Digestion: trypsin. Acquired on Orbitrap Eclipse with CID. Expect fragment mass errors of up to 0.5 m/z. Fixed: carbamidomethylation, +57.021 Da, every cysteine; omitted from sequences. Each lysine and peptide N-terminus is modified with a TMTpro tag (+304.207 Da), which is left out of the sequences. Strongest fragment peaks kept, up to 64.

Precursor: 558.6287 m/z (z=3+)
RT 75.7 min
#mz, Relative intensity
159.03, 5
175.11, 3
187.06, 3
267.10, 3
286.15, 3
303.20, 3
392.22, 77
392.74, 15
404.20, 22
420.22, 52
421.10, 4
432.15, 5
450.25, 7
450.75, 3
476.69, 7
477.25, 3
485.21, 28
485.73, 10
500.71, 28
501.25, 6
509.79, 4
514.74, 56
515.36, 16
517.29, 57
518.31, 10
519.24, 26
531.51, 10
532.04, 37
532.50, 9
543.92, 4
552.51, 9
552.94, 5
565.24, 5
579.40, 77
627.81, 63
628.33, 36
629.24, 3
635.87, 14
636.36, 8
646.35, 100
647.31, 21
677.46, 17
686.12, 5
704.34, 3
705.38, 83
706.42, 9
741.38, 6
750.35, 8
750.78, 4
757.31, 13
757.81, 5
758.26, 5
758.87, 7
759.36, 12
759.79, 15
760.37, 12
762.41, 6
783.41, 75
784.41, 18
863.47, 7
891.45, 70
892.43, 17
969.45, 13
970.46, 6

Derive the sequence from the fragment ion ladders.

The precursor at m/z 558.6287, charge 3+, has a neutral mass of 1672.864 Da.

In the y series, reading runs from the C-terminus and begins at water plus a proton (19.018):
y1 175.11: +156.09 = R
y2 303.20: +128.09 = Q
y3 404.20: +101.00 = T
y4 517.29: +113.09 = L/I
y5 646.35: +129.06 = E
y6 783.41: +137.06 = H
y7 969.45: +186.04 = W
Gap between the last y ion and the whole peptide (MH+): 704.42 = a stretch of undetermined residues

b series, read from the N-terminus, beginning at a proton (1.007):
b1 420.22: +419.21 = D with the terminal +304.21
b2 519.24: +99.02 = V
b3 705.38: +186.14 = W
b4 891.45: +186.07 = W

Peptide: DVWWHEITQR | calculated mass: 1672.865 Da. The ladders do not distinguish L from I.

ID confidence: high, 99%
Ions assigned:
| m/z | ion |
|---|---|
| 175.11 | y1 |
| 303.20 | y2 |
| 404.20 | y3 |
| 517.29 | y4 |
| 646.35 | y5 |
| 783.41 | y6 |
| 969.45 | y7 |
| 485.21 | y7²⁺ |
| 627.81 | y9²⁺ |
| 420.22 | b1 |
| 519.24 | b2 |
| 705.38 | b3 |
| 891.45 | b4 |
| 514.74 | b5²⁺ |
| 579.40 | b6²⁺ |
| 635.87 | b7²⁺ |
| 750.35 | b9²⁺ |
| 286.15 | y2-NH3 |
| 501.25 | b2-H2O |
| 741.38 | b9-H2O²⁺ |
| 863.47 | a4 |
| 392.22 | a1 or y6²⁺ |
| 677.46 | b8-H2O²⁺ or a3 |
| 159.03 | imm(W) |
| 421.10 | b1 isotope |
| 518.31 | y4 isotope |
| 647.31 | y5 isotope |
| 706.42 | b3 isotope |
| 784.41 | y6 isotope |
| 892.43 | b4 isotope |
| 970.46 | y7 isotope |